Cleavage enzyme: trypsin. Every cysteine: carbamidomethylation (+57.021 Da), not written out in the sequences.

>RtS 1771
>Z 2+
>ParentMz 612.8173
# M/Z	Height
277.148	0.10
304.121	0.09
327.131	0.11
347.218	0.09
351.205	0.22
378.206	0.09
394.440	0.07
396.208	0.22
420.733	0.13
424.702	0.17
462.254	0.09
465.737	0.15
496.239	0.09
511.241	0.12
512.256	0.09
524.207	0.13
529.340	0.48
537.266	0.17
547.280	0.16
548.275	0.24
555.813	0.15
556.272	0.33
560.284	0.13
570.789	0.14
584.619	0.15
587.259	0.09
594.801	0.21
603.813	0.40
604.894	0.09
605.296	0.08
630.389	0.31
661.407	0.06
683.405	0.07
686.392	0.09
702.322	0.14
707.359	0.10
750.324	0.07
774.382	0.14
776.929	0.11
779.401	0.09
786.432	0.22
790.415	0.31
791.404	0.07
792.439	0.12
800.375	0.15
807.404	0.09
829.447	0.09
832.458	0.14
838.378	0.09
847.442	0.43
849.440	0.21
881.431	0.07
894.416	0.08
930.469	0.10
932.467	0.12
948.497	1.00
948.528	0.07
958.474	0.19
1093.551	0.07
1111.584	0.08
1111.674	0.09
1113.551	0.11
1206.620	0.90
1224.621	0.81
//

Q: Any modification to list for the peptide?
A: No, there is none to report.

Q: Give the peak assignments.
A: 529.340 (y(5)), 630.389 (y(6)), 790.415 (y(7)), 847.442 (y(8)), 948.497 (y(9)), 556.272 (y(10)++), 277.148 (b(2)), 378.206 (b(3)), 838.378 (b(8)), 829.447 (y(8)-H2O), 930.469 (y(9)-H2O), 465.737 (y(9)-H2O++), 1093.551 (y(10)-H2O), 547.280 (y(10)-H2O++), 603.813 (p-H2O++)

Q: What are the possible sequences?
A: LYTGCTAAVLR
Confidence: secure, 99%

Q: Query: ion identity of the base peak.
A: The peak at m/z 948.497 is assigned to y(9), which represents the last 9 residues (TGCTAAVLR), charge 1+.

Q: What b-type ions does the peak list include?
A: b2, b3 and b8.